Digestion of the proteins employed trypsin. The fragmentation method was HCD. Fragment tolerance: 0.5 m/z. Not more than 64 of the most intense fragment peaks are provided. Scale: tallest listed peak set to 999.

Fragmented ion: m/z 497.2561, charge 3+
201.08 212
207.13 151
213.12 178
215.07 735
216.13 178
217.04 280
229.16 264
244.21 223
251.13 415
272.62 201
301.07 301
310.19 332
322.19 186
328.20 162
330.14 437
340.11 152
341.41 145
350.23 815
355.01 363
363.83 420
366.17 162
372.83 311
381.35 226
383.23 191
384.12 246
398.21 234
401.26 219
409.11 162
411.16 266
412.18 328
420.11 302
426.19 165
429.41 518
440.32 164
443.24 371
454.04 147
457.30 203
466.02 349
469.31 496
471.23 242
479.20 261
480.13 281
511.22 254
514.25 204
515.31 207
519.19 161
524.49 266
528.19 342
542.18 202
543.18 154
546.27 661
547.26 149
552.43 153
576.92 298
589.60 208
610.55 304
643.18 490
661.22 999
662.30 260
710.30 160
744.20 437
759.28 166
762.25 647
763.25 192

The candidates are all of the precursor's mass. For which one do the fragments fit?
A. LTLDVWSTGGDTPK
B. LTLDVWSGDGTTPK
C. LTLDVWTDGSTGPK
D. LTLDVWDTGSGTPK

C: LTLDVWTDGSTGPK. The b and y ions that match come to 8 for A, 8 for B, 11 for C and 9 for D.

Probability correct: 0.99
Assignments:
mz,ion
215.07,b2
244.21,y2
301.07,y3
310.19,b3-H2O
328.20,b3
384.12,y4-H2O
443.24,b4
471.23,y5-H2O
514.25,a5
542.18,b5
546.27,y6
547.26,y6 M+1
661.22,y7
662.30,y7 M+1
710.30,b6-H2O
762.25,y8
763.25,y8 M+1